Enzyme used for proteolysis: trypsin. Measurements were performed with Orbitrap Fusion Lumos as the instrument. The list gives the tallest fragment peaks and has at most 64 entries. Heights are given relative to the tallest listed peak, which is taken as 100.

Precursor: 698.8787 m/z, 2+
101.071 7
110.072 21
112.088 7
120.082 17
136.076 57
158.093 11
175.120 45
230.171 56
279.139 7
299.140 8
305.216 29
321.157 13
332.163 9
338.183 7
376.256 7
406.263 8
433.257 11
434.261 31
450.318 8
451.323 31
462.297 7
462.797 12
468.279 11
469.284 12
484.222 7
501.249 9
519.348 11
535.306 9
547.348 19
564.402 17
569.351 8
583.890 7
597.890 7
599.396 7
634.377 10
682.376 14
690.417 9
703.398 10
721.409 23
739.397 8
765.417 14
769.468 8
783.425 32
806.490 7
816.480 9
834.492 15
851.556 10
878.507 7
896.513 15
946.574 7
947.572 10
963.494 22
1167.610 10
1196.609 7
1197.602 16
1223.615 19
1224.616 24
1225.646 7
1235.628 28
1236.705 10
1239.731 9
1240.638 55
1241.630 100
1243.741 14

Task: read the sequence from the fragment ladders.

For precursor m/z 698.8787 and charge 2+: neutral mass 1395.743 Da.

The y ladder begins at 19.018 (water plus a proton) and is read from the C-terminus:
y1 175.120: +156.102 = R
y2 338.183: +163.063 = Y
y3 501.249: +163.066 = Y
y(n) 963.494: +462.245 = residues left unassigned
From the last y ion to the whole peptide (MH+): 433.26 = E with the terminal +304.21

Stepping through the b ions from the N-terminus, beginning from a proton (1.007):
b1 434.261: +433.254 = E with the terminal +304.21
b2 535.306: +101.045 = T
b3 682.376: +147.070 = F
b4 783.425: +101.049 = T
b5 896.513: +113.088 = L/I
What is left from the last b ion to MH+ less water: 482.23 = residues left unassigned

The peptide comes out as [TMTpro]-ETFTLYYR, calculated mass 1395.736 Da. The ladders do not distinguish L from I.

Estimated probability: 0.99
Peaks accounted for: 112.088 (imm. R-17), 120.082 (imm. F), 136.076 (imm. Y), 158.093 (y1-17), 175.120 (y1), 305.216 (intact tag), 321.157 (y2-17), 338.183 (y2), 406.263 (a1), 434.261 (b1), 484.222 (y3-17), 501.249 (y3), 535.306 (b2), 682.376 (b3), 765.417 (b4-18), 783.425 (b4), 878.507 (b5-18), 896.513 (b5), 963.494 (y7)
Likely interfering peptide: [TMTpro]-EISSILK[TMTpro] (2+), giving 451.323 (y1), 634.377 (b3), 721.409 (b4), 834.492 (b5), 851.556 (y5), 947.572 (b6)